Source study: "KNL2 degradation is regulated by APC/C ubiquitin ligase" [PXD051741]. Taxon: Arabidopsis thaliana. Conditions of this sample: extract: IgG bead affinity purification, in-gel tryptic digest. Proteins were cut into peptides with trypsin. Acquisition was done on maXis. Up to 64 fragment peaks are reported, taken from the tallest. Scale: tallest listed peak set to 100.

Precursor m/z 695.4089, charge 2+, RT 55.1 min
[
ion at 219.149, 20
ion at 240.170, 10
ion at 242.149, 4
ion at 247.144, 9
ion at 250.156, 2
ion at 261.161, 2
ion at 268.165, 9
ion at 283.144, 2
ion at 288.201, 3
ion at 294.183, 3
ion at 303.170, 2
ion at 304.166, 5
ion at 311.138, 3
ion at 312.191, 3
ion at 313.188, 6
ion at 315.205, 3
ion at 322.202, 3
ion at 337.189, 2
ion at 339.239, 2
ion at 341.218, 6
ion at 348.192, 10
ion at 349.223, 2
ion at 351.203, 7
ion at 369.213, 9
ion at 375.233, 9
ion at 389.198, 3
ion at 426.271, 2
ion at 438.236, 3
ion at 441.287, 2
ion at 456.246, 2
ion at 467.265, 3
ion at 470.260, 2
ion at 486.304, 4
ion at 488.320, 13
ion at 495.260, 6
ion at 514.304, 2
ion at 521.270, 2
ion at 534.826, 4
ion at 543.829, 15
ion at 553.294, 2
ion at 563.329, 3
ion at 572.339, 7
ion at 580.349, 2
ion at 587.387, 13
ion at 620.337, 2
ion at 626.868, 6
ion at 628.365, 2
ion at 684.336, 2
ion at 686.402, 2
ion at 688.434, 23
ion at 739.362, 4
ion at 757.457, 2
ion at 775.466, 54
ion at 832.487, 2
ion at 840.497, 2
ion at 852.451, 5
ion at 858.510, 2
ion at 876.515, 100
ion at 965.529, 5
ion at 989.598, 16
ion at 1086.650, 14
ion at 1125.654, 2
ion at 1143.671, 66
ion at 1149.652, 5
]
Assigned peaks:
288.20,y2 +LR
375.23,y3 +S
488.32,y4 +L
587.39,y5 +V
688.43,y6 +T
775.47,y7 +S
876.52,y8 +T
989.60,y9 +I
1086.65,y10 +P
543.83,y10 2+
1143.67,y11 +G
572.34,y11 2+
247.14,b2 +FV
304.17,b3 +G
514.30,b5 +PI
757.46,y7-H2O
858.51,y8-H2O
534.83,y10-H2O 2+
1125.65,y11-H2O
563.33,y11-H2O 2+
219.15,a2
486.30,a5
686.40,p-H2O 2+
268.17,int(GPI)
294.18,int(PIT-H2O)
312.19,int(PIT)
369.21,int(GPIT)
Leading candidate: FVGPITSTVLSLR
Conf.: secure, 99%
Elemental formula: C64H108N16O18
Mass error: +0.4 ppm
Intensity explained: 76%
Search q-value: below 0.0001
Neutral mass: 1388.803 Da
Residues the ladder does not order: F1-V2, L12-R13
Another precursor seems to contribute: LQAILLADSFATK (2+, m/z 695.90): b2 242.15, b3 313.19, b4 426.27, y5 553.29, y7 739.36, y8 852.45, y9 965.53, y11 1149.65